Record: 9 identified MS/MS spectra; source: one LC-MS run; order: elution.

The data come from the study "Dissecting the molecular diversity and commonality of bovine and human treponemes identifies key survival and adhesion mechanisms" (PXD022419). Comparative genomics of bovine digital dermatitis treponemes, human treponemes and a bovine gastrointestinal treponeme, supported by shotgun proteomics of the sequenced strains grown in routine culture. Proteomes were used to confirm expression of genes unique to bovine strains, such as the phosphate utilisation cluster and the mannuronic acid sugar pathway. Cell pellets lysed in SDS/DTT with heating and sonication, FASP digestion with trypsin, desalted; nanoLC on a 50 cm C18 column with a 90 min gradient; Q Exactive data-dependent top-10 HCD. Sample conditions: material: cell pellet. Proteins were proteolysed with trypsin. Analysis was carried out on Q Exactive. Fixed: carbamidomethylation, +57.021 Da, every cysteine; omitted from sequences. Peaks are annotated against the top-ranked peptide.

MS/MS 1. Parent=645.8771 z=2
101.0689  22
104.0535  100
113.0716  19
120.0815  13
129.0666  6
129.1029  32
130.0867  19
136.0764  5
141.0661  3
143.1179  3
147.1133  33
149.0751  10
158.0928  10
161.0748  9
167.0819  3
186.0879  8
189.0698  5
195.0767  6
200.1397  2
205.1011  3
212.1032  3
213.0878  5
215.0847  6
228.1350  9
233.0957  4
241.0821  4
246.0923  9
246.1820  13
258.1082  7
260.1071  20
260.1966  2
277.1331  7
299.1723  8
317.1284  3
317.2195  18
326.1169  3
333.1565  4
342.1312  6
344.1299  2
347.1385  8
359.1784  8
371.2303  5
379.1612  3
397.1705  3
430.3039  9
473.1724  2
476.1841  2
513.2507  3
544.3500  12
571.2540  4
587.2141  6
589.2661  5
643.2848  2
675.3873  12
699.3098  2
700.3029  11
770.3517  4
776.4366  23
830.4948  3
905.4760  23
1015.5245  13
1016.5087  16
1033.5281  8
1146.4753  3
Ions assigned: y1 147.1133; y2 260.1966; y7 830.4948; b2 186.0879; b3 333.1565; y1-H2O 129.1029; y1-NH3 130.0867; y3-NH3 371.2303; a2 158.0928; Imm-F 120.0815
Putative peptide: NAFKLETVQIK (99%)
PTMs: none
Formula: C59H99N15O17
Precursor error: +4.1 ppm
Intensity explained: 20%
Probable co-eluting peptide: AGMQETMNLAVK, 2+, precursor 646.82. Ions: b2 129.0666; y2 246.1820; b3 260.1071; y3 317.2195; y4 430.3039; y5 544.3500; y6 675.3873; y7 776.4366; y8 905.4760

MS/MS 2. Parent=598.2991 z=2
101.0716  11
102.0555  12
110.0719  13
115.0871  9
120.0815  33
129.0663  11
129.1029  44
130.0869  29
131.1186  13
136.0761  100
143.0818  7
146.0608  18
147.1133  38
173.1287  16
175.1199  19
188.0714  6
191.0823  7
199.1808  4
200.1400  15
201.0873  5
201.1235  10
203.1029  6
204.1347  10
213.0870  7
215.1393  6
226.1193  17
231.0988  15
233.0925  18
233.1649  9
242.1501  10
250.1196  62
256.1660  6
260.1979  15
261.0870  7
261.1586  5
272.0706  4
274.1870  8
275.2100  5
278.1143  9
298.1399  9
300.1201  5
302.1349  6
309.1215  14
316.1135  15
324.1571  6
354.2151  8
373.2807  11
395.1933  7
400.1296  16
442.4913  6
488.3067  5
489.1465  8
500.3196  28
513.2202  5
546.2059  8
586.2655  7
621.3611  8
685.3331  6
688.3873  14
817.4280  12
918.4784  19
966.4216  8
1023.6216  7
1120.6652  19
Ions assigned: y1 147.1133; y2 260.1979; y3 373.2807; y4 488.3067; y6 688.3873; y7 817.4280; y8 918.4784; b2 278.1143; y1-H2O 129.1029; y1-NH3 130.0869; b2-NH3 261.0870; a2 250.1196; internal TEA 302.1349; internal AED 316.1135; Imm-E 102.0555; Imm-Y 136.0761
Putative peptide: NYTEAEDLLK (99%)
PTMs: none
Formula: C52H82N12O20
Precursor error: +5.7 ppm
Intensity explained: 44%

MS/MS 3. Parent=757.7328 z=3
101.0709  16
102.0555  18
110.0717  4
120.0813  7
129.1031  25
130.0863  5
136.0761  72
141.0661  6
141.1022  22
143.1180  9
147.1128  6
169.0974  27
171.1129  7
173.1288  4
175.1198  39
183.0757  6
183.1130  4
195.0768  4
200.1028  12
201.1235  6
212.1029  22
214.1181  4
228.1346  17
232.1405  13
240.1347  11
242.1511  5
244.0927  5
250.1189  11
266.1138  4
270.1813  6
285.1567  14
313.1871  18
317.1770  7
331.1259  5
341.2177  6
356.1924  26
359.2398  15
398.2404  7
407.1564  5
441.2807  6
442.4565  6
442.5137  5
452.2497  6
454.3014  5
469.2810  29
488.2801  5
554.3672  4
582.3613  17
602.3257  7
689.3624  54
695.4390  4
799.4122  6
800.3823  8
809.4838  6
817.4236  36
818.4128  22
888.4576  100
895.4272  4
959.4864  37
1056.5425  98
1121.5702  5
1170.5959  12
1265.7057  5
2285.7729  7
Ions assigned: y1 175.1198; y3 359.2398; y4 488.2801; y5 602.3257; y6 689.3624; y7 817.4236; y8 888.4576; y9 959.4864; y10 1056.5425; y11 1170.5959; b2 171.1129; b3 270.1813; b4 398.2404; b5 469.2810; b6 582.3613; b7 695.4390; b8 809.4838; y7-H2O 799.4122; y7-NH3 800.3823; b5-NH3 452.2497; a2 143.1180; a5 441.2807; a6 554.3672; internal PA-CO 141.1022; internal PA 169.0974; internal QA 200.1028; internal NP 212.1029; internal VQ 228.1346; internal PAA 240.1347; internal EN 244.0927; internal GVQ 285.1567; internal QAI 313.1871; internal SNE 331.1259; internal IIN 341.2177; internal GVQA 356.1924; internal NYE 407.1564; Imm-Q 101.0709; Imm-E 102.0555; Imm-Y 136.0761
Putative peptide: IGVQAIINYENPAAQSNEALR (99%)
PTMs: none
Formula: C98H159N29O33
Precursor error: +4.9 ppm
Intensity explained: 82%

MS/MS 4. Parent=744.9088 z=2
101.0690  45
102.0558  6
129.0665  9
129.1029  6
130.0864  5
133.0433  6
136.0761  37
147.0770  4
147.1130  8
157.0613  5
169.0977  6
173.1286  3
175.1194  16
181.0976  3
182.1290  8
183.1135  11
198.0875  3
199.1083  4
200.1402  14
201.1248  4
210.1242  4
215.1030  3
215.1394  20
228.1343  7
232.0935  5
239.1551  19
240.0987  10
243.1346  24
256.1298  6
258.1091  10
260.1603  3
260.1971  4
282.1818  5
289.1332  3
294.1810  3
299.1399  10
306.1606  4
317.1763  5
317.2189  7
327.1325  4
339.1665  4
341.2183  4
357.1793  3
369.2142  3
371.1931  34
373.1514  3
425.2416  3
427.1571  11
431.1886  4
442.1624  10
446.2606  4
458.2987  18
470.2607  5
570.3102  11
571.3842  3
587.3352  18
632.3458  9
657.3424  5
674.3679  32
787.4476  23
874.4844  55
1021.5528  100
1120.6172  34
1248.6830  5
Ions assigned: y1 147.1130; y2 260.1971; y3 317.2189; y4 446.2606; y5 632.3458; b3 232.0935; b5 431.1886; y1-H2O 129.1029; y1-NH3 130.0864; b2-H2O 157.0613; a2 147.0770; Imm-E 102.0558
Putative peptide: SSGAQSLLLWEGIK (90%)
PTMs: none
Formula: C67H109N17O21
Precursor error: +3.1 ppm
Intensity explained: 9%

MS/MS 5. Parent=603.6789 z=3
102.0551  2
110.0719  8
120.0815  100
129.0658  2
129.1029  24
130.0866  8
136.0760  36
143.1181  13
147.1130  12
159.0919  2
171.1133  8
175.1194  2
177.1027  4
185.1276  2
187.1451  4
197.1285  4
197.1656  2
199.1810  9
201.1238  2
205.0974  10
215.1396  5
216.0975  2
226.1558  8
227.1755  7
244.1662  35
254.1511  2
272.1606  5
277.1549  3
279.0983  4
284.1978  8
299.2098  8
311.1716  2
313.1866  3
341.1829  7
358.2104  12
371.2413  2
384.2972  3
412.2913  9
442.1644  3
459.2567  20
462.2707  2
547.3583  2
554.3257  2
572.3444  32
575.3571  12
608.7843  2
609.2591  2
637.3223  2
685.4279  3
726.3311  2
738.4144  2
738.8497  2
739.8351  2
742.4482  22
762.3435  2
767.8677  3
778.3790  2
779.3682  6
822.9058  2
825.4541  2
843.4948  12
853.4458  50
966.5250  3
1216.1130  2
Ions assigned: y1 147.1130; y2 244.1662; y3 358.2104; y4 459.2567; y5 572.3444; y6 685.4279; y7 742.4482; y8 843.4948; b3 299.2098; b4 412.2913; b5 575.3571; b6 738.4144; b7 853.4458; b8 966.5250; y1-H2O 129.1029; y1-NH3 130.0866; y2-H2O 226.1558; y3-NH3 341.1829; y5-H2O 554.3257; a4 384.2972; a5 547.3583; a7 825.4541; internal GI-CO 143.1181; internal GI 171.1133; internal IT-CO 187.1451; internal IT-H2O 197.1285; internal IL-CO 199.1810; internal IT 215.1396; internal TN 216.0975; internal IL 227.1755; internal ITG-H2O 254.1511; internal ITG 272.1606; internal LY 277.1549; internal YD 279.0983; internal GIL 284.1978; internal YYD 442.1644; Imm-Y 136.0760
Putative peptide: KGILYYDITGILTNPK (99%)
PTMs: none
Formula: C85H137N19O24
Precursor error: +3.6 ppm
Intensity explained: 70%

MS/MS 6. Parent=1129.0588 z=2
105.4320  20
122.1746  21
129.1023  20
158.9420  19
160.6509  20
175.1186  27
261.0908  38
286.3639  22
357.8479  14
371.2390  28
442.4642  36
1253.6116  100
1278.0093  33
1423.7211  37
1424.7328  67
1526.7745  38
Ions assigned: y1 175.1186; y3 371.2390; y11 1253.6116; y13 1423.7211; b2 261.0908
Putative peptide: EMIEAIM(ox)GIAGNYNYVTPVR (90%)
PTMs: oxidation on M7
Formula: C99H157N25O31S2
Precursor error: +4.9 ppm
Intensity explained: 43%

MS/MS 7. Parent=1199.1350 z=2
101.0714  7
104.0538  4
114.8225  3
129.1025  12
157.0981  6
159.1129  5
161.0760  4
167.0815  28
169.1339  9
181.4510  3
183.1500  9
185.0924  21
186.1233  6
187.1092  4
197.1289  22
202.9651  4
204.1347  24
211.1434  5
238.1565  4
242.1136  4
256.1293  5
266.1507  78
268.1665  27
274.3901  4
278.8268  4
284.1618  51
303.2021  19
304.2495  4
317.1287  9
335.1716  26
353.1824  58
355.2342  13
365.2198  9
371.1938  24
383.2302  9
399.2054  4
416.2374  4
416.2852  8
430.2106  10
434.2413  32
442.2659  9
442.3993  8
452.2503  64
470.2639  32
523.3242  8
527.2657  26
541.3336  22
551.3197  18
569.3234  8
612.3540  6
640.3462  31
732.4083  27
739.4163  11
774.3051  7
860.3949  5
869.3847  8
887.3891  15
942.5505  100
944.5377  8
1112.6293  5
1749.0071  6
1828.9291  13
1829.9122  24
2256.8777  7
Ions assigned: y2 204.1347; y3 303.2021; y4 416.2852; y7 732.4083; y9 942.5505; y11 1112.6293; y18 1828.9291; b2 197.1289; b3 284.1618; b4 383.2302; b5 470.2639; b6 569.3234; y1-H2O 129.1025; y2-H2O 186.1233; y2-NH3 187.1092; b3-H2O 266.1507; b4-H2O 365.2198; b5-H2O 452.2503; b6-H2O 551.3197; a2 169.1339; a4 355.2342; a5 442.2659; a6 541.3336; internal VG 157.0981; internal PS-H2O 167.0815; internal LP-CO 183.1500; internal PS 185.0924; internal LP 211.1434; internal PSG 242.1136; internal GLP 268.1665; internal GMQ 317.1287; internal PSVS 371.1938; internal PIGM 399.2054; internal IGMQ 430.2106; internal PIGMQ 527.2657; internal PIGMQI 640.3462; Imm-Q 101.0714; Imm-M 104.0538
Putative peptide: VPSVSVPSGMTENGLPIGMQIVGK (90%)
PTMs: none
Formula: C104H177N27O33S2
Precursor error: +4.6 ppm
Intensity explained: 74%

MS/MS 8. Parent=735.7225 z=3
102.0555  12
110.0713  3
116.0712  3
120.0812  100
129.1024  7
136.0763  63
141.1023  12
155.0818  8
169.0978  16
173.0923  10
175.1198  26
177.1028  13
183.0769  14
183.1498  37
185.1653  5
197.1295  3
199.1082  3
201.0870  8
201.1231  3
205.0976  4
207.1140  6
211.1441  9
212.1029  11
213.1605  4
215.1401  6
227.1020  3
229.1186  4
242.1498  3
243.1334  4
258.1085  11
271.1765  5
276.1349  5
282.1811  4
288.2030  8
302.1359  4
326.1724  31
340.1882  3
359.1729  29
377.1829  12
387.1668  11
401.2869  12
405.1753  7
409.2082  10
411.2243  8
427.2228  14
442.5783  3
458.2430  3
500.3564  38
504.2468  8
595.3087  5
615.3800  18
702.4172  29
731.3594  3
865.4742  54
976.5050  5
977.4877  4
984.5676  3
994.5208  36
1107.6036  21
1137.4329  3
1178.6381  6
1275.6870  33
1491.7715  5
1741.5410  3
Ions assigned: y1 175.1198; y2 288.2030; y3 401.2869; y4 500.3564; y5 615.3800; y6 702.4172; y7 865.4742; y8 994.5208; y9 1107.6036; y10 1178.6381; y11 1275.6870; y13 1491.7715; b2 201.0870; b3 258.1085; b4 405.1753; b5 504.2468; y2-NH3 271.1765; y8-H2O 976.5050; y8-NH3 977.4877; b2-H2O 183.0769; b4-H2O 387.1668; a1 102.0555; a2 173.0923; a4 377.1829; internal PA-CO 141.1023; internal PA 169.0978; internal GF-CO 177.1028; internal PI-CO 183.1498; internal VL-CO 185.1653; internal VP 197.1295; internal TP 199.1082; internal ID-CO 201.1231; internal GF 205.0976; internal PI 211.1441; internal VL 213.1605; internal LE-CO 215.1401; internal ID 229.1186; internal LE 243.1334; internal AGF 276.1349; internal PAL 282.1811; internal SDV 302.1359; internal PID 326.1724; internal PALE 411.2243; internal PIDTPA 595.3087; Imm-F 120.0812; Imm-Y 136.0763
Putative peptide: EAGFVPIDTPALEYSDVLLR (99%)
PTMs: none
Formula: C101H157N23O32
Precursor error: +4.2 ppm
Intensity explained: 86%

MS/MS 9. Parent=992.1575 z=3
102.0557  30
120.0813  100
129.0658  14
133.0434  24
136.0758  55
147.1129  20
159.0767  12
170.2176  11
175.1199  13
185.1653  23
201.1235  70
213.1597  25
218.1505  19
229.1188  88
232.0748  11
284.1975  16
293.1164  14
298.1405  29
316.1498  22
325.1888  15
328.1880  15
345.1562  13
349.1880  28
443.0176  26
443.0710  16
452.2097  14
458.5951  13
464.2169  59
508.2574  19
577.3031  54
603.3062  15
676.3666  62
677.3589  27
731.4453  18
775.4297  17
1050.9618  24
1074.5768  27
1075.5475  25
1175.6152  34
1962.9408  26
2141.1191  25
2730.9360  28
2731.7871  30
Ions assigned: y1 147.1129; y2 218.1505; y3 349.1880; y4 464.2169; y5 577.3031; y6 676.3666; y7 775.4297; y10 1074.5768; y11 1175.6152; b2 229.1188; b3 316.1498; b3-H2O 298.1405; a2 201.1235; internal AG 129.0658; internal SA 159.0767; internal IV-CO 185.1653; internal IV 213.1597; internal CA 232.0748; internal VLD 328.1880; internal ALC 345.1562; Imm-E 102.0557; Imm-F 120.0813; Imm-C(cam) 133.0434; Imm-Y 136.0758
Putative peptide: VESATEYALCAVEAGTFTGEIVVLDMAK (90%)
PTMs: only the fixed ones
Formula: C130H208N30O45S2
Precursor error: +5.2 ppm
Intensity explained: 69%